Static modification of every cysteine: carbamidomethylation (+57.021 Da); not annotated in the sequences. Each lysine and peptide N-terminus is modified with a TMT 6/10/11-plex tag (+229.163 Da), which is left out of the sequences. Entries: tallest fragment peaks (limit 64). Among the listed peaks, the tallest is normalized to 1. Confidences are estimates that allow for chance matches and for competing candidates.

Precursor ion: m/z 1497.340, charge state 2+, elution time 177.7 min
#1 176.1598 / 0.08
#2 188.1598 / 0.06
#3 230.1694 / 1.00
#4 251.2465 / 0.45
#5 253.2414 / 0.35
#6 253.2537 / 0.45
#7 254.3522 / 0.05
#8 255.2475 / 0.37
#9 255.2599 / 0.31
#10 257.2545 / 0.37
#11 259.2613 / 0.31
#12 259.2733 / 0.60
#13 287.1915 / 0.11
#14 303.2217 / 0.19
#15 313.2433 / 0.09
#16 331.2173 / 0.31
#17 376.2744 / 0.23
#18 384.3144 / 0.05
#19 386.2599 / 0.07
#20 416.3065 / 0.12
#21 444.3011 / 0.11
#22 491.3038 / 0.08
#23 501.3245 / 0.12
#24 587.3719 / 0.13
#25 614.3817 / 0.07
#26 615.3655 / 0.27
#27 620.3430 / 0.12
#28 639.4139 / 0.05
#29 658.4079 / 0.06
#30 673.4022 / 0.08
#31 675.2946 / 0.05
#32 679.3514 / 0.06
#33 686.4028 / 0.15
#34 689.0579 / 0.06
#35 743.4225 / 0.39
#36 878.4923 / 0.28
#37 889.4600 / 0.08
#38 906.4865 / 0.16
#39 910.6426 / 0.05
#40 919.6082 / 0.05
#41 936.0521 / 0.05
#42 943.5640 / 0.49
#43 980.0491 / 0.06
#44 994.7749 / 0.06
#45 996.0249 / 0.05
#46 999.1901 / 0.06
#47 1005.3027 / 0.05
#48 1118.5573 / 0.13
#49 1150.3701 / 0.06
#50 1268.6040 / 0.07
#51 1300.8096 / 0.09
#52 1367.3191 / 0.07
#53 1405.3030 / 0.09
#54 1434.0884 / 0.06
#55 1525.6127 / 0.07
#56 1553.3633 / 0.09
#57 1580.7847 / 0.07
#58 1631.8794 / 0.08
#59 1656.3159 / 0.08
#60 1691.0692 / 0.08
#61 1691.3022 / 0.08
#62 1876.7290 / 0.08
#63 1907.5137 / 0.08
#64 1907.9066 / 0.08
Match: TIGNAGYPDFISDIKPILEDK (99%)
Modified residues: only the fixed ones; Molecular formula: C129[13C]12H224N27[15N]3O40; Matched intensity: 46%; Measured neutral mass: 2992.665 Da; Order taken from the database: P8-D9, F10-D13, P16-L18
Peak assignments: [(230.1694, "whole tag"), (303.2217, "a1"), (331.2173, "b1"), (376.2744, "y1"), (416.3065, "a2"), (444.3011, "b2"), (491.3038, "y2"), (501.3245, "b3"), (587.3719, "a4"), (615.3655, "b4"), (620.3430, "y3"), (658.4079, "a5"), (673.4022, "internal SDIK"), (675.2946, "internal PDFISD"), (686.4028, "b5"), (743.4225, "b6"), (878.4923, "a7"), (889.4600, "b7-NH3"), (906.4865, "b7"), (943.5640, "y6"), (1118.5573, "b9"), (1300.8096, "y7"), (1580.7847, "b13")]

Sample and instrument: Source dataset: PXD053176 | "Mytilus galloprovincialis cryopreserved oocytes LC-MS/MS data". Derived from Mytilus galloprovincialis. Recorded for this sample: material: oocytes; multiplexed conditions: seawater control, DMSO 1.5 M, ethylene glycol 1.5 M, each cryoprotectant with flash freezing or monitored slow freezing; fraction: 5. Protease: trypsin. The mass spectrometer was LTQ Orbitrap Elite.